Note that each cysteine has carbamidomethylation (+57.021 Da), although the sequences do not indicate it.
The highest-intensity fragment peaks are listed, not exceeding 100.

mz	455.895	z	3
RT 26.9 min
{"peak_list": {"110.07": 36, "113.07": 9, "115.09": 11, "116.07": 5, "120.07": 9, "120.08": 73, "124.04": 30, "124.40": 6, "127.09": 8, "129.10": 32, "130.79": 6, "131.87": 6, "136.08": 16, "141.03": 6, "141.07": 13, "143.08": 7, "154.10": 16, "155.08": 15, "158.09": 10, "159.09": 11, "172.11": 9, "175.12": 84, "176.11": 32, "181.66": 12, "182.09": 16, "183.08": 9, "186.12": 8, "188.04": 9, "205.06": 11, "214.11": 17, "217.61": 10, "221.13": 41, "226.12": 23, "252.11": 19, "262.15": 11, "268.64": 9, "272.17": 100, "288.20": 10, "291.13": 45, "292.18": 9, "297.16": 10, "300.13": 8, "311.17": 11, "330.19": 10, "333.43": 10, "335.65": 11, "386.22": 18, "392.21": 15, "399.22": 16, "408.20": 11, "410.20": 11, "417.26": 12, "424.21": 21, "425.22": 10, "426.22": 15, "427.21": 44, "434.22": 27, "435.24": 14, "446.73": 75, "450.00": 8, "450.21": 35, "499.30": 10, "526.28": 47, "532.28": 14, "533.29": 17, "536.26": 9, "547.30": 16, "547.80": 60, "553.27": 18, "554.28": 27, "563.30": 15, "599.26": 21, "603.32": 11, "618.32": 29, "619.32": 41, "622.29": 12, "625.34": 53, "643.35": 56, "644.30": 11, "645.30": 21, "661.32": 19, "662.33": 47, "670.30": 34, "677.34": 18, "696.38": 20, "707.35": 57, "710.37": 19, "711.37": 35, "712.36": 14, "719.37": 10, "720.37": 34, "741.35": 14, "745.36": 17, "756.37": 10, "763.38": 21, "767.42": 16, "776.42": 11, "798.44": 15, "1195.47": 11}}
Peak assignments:
imm(H): 110.07
y(1)-NH3: 158.09
y(1): 175.12
y(3)(2+): 214.11
b(4)-H2O(2+): 217.61
b(2): 252.11
b(5)-H2O(2+): 291.13
b(5)(2+): 300.13
b(6)(2+): 335.65
y(3): 427.21
b(4)-H2O: 434.22
precursor-NH3(3+): 450.21
y(4): 526.28
b(5): 599.26
y(5): 625.34
b(6): 670.30
b(7)-CH4SO: 677.34
y(6): 696.38
b(7): 741.35
y(7): 767.42
Best candidate: HNVTM[Oxidation]AAVVHDR - 99%
Mods: oxidation on M5 | Monoisotopic mass: 1364.6619 Da | Bonds covered: 7 of 11 | Protein: Phenolphthiocerol/phthiocerol polyketide synthase subunit E (ppsE, P9WQE1) | Protein positions: 500-511 | Organism: Mycobacterium tuberculosis | Order not shown by the fragments: H1-N2, V3-M5, H10-D11

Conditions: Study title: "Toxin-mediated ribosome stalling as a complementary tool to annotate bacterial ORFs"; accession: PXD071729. Sample source (organism): Mycobacterium tuberculosis H37Rv. The sample was digested using trypsin. For these measurements the instrument was Orbitrap Eclipse.